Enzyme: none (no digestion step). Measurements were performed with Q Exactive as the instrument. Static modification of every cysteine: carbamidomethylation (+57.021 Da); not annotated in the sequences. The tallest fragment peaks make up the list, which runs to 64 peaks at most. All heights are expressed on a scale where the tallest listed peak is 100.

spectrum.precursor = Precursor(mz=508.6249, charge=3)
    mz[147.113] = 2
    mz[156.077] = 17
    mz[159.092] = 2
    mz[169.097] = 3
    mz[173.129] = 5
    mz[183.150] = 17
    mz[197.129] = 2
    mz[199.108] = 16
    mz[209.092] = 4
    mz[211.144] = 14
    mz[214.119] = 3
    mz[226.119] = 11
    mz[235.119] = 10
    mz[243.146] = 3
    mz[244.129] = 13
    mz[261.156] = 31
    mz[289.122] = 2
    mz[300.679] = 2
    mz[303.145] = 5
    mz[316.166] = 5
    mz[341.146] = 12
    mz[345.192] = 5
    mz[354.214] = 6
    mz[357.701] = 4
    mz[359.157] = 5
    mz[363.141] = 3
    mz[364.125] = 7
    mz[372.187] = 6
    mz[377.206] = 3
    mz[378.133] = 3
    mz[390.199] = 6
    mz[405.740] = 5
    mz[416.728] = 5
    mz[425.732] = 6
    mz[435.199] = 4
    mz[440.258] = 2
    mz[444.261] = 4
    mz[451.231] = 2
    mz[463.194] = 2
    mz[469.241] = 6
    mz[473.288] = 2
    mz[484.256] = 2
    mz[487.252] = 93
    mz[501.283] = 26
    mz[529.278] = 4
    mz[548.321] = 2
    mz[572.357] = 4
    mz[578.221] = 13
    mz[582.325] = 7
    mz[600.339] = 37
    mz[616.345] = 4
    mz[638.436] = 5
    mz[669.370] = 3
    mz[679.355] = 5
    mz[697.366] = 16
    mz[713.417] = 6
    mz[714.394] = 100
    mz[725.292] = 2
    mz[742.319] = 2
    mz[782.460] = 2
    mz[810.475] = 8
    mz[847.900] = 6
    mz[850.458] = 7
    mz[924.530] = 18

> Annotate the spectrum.
147.113 -> y1, 261.156 -> y2, 390.199 -> y3, 487.252 -> y4, 244.129 -> y4++, 713.417 -> y6, 810.475 -> y7, 405.740 -> y7++, 354.214 -> b4, 501.283 -> b5, 300.679 -> b6++, 714.394 -> b7, 357.701 -> b7++, 924.530 -> b9, 243.146 -> y2-H2O, 372.187 -> y3-H2O, 469.241 -> y4-H2O, 582.325 -> y5-H2O, 169.097 -> b2-NH3, 484.256 -> b5-NH3, 697.366 -> b7-NH3, 473.288 -> a5, 183.150 -> int(PL-CO), 211.144 -> int(PL), 214.119 -> int(VN), 226.119 -> int(GPA), 316.166 -> int(PAF), 341.146 -> int(PEN), 529.278 -> int(PAFVN)

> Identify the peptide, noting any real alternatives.
KGPAFVNPLIPENK, probability 99%